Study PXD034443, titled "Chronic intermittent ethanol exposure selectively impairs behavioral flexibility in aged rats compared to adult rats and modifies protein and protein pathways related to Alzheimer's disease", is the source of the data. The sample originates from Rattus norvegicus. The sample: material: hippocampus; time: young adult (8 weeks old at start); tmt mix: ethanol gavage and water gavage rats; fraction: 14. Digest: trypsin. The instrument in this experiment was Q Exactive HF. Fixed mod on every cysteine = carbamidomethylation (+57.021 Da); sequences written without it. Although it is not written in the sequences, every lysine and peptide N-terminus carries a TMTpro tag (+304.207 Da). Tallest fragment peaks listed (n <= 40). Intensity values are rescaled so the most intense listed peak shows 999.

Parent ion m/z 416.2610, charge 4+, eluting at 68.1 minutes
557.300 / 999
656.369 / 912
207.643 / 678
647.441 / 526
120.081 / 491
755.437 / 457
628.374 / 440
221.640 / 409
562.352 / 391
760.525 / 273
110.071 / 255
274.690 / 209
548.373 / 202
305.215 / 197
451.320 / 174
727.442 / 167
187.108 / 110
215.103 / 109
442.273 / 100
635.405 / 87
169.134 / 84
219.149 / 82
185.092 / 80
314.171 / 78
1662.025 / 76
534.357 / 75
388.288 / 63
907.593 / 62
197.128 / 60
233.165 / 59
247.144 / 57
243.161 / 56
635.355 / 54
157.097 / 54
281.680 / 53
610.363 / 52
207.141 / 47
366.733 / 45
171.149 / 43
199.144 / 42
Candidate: HDVVFLIT(-18.01)K
Match confidence: fairly confident
Alternative assignments: none
Calculated monoisotopic mass: 1661.0162 Da | Explained intensity: 75% | Bonds covered: 8 of 8 | Protein match: Clathrin heavy chain 1 (Cltc, P11442) | Protein's organism: Rattus norvegicus | Neutral mass: 1661.015 Da | Order taken from the database: none
Peak annotations:
  451.320 y1 +K
  534.357 y2 +T(-18.01)
  647.441 y3 +I
  760.525 y4 +L
  907.593 y5 +F
  442.273 b1 +H
  221.640 b1++
  557.300 b2 +D
  656.369 b3 +V
  755.437 b4 +V
  628.374 a3
  727.442 a4
  1662.025 p
  169.134 internal IT(-18.01)-CO
  171.149 internal VV-CO
  187.108 internal DV-CO
  197.128 internal IT(-18.01)
  199.144 internal VV
  215.103 internal DV
  219.149 internal VF-CO
  247.144 internal VF
  314.171 internal DVV
  110.071 immonium H
  120.081 immonium F
  305.215 tag ion